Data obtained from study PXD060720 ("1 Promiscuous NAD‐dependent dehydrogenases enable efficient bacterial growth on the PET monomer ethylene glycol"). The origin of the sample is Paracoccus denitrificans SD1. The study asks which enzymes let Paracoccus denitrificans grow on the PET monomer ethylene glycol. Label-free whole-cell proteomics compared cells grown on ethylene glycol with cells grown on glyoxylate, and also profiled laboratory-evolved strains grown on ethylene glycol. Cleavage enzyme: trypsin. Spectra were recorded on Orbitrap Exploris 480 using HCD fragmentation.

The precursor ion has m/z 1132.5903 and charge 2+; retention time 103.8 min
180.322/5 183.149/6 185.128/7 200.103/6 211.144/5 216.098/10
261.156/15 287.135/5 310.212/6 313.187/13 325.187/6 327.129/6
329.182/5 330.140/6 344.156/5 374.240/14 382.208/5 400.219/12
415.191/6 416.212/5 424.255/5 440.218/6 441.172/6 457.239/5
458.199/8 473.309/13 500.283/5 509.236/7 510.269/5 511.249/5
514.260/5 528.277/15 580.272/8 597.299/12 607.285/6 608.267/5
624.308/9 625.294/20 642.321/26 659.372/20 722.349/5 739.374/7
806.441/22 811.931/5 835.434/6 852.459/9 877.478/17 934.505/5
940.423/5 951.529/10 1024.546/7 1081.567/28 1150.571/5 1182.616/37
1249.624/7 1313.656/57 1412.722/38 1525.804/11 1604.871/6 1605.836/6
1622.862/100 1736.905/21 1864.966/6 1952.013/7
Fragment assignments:
261.16: y2
374.24: y3
473.31: y4
659.37: y6
806.44: y7
877.48: y8
1024.55: y9
1081.57: y10
1182.62: y11
1313.66: y12
1412.72: y13
1525.80: y14
1622.86: y15
811.93: y15^2+
1736.91: y16
1864.97: y18
185.13: b2
313.19: b3
400.22: b4
457.24: b5
528.28: b6
642.32: b7
739.37: b8
852.46: b9
951.53: b10
382.21: b4-18
440.22: b5-17
510.27: b6-18
511.25: b6-17
624.31: b7-18
625.29: b7-17
722.35: b8-17
835.43: b9-17
934.51: b10-17
500.28: a6
183.15: internal PI-28
200.10: internal AQ
211.14: internal PI
216.10: internal QS
287.14: internal AQS
310.21: internal PIV
325.19: internal NPI
330.14: internal SGAN
344.16: internal AQSG
424.26: internal NPIV
Possible peptides:
1. LAQSGANPIVMTGFAFGEVLNK	secure, 99%
Precursor error: -0.5 ppm; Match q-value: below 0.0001; Protein: Nucleoside-binding protein (Pden_0528, A1AZE6); Position in protein: 75-96; Residues whose order the peaks leave open: L1-A2, G17-E18, N21-K22